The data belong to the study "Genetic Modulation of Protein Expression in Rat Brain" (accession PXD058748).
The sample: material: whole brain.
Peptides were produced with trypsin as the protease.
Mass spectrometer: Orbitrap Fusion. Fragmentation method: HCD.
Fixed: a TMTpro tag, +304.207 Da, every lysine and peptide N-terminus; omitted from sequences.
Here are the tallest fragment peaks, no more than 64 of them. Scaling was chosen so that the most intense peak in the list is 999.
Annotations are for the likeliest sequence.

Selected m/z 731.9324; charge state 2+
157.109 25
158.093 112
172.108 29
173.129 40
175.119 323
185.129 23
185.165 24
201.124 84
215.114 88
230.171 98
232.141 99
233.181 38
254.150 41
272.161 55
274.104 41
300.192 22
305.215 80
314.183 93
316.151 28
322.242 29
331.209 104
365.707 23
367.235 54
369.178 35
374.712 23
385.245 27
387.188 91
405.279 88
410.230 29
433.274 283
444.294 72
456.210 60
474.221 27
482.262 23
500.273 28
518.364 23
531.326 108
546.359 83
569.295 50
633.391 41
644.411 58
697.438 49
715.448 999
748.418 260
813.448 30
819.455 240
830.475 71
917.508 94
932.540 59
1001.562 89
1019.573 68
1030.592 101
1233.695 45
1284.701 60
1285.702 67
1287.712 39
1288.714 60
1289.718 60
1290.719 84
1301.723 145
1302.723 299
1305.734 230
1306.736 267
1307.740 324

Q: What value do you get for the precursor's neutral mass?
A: 1461.850 Da, i.e. (m/z − 1.00728) × 2.

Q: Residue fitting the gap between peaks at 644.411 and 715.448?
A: Here the gap is 71.037, a match for alanine (A) with its residue mass of 71.037.

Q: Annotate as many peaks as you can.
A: y1 (175.119); y2 (232.141); y3 (331.209); y4 (444.294); y5 (531.326); y6 (644.411); y7 (715.448); y8 (830.475); y9 (917.508); y10 (1030.592); b1 (433.274); b2 (546.359); b3 (633.391); b4 (748.418); b5 (819.455); b6 (932.540); b7 (1019.573); y1-H2O (157.109); y1-NH3 (158.093); y2-NH3 (215.114); y3-NH3 (314.183); y7-H2O (697.438); y8-NH3 (813.448); b7-H2O (1001.562); a1 (405.279); a2 (518.364); int LS-CO (173.129); int AI (185.129); int LS (201.124); int AIS-H2O (254.150); int AIS (272.161); int SDA (274.104); int SIV (300.192); int LSD (316.151); int AISI (385.245); int LSDA (387.188); tag ion (305.215)

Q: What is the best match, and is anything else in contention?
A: QLSDAISIVGR, probability 99%

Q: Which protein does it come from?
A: Exportin-2 (Cse1l, A0ABK0L107), residues 110 to 120.

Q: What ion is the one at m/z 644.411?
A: Identity of m/z 644.411: y6 - the last 6 residues (ISIVGR), charge 1+.

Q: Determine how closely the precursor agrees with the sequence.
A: That is an error of +1.8 ppm, since the calculated m/z is 731.9311.